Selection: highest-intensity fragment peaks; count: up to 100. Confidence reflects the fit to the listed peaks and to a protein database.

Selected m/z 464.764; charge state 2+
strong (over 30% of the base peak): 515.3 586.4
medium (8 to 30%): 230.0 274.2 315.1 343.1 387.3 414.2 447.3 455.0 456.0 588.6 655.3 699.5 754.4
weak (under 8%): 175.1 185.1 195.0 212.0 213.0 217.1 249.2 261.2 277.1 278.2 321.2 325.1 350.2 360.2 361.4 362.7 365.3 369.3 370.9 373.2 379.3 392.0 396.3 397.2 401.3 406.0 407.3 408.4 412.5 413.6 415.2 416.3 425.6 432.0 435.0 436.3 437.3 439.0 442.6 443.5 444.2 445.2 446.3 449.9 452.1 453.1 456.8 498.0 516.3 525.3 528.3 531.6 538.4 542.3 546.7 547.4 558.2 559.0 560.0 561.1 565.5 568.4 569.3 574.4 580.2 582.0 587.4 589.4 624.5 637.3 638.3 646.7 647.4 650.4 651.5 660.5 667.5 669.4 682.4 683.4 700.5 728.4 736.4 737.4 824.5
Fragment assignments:
175.1 y1
274.2 y2
387.3 y3
515.3 y4
586.4 y5
699.5 y6
230.0 b2
343.1 b3
414.2 b4
542.3 b5
655.3 b6
754.4 b7
568.4 y5-H2O
682.4 y6-NH3
325.1 b3-H2O
397.2 b4-NH3
525.3 b5-NH3
637.3 b6-H2O
638.3 b6-NH3
736.4 b7-H2O
737.4 b7-NH3
315.1 a3
456.0 prec-H2O(2+)
415.2 b4 isotope
516.3 y4 isotope
587.4 y5 isotope
683.4 y6-NH3 isotope
700.5 y6 isotope
First choice: DNIAQIVR - secure, 99%
Modified residues: none
Chemical formula: C39H69N13O13
Matched intensity: 66%
Cleavages seen: 6 of 7
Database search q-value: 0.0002

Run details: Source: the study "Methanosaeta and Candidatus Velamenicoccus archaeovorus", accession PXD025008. Sample conditions: run type: fraction series; organism: Methanosaeta and Candidatus Velamenicoccus archaeovorus (enrichment culture); material: cells; medium: methanogenic medium with limonene as carbon source; extract: 10 000 S pellet (10kS cells); fraction: gel slice 04. Peptides were generated by digestion with trypsin. Acquisition details: instrument LTQ Orbitrap Velos, fragmentation CID. Fragment tolerance: 0.5 m/z.